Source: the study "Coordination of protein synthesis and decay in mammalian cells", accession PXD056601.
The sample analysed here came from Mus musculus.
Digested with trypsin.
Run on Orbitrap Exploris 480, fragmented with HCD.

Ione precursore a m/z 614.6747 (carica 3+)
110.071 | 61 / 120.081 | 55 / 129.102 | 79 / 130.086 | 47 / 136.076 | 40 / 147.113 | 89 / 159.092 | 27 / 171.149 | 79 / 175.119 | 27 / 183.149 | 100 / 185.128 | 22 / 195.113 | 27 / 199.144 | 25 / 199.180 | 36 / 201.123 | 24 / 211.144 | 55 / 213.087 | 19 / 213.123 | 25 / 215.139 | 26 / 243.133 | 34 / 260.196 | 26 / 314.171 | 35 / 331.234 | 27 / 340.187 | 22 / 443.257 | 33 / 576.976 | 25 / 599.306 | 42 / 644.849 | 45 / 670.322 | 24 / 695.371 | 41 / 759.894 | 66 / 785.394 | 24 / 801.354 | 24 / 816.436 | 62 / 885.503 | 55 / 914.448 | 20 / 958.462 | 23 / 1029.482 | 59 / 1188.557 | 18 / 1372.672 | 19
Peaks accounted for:
ion	m/z
y1	147.113
y2	260.196
y3	331.234
y11^2	644.849
y12^2	695.371
y13^2	759.894
y14^2	816.436
y15^3	576.976
b2	211.144
y1-H2O	129.102
y1-NH3	130.086
a2	183.149
internal PLE	340.187
imm F	120.081
Peptide matches: {"LPLETPAFREELDALK": 0.90}
PTMs: none | Monoisotopic mass: 1840.9935 Da | Error: +4.8 ppm | Explained intensity: 46% | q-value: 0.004 | Protein match: Trafficking protein particle complex subunit 6A (Trappc6a, Q78XR0) | Position in protein: 52-67 | Species: Mus musculus | Observed mass: 1841.002 Da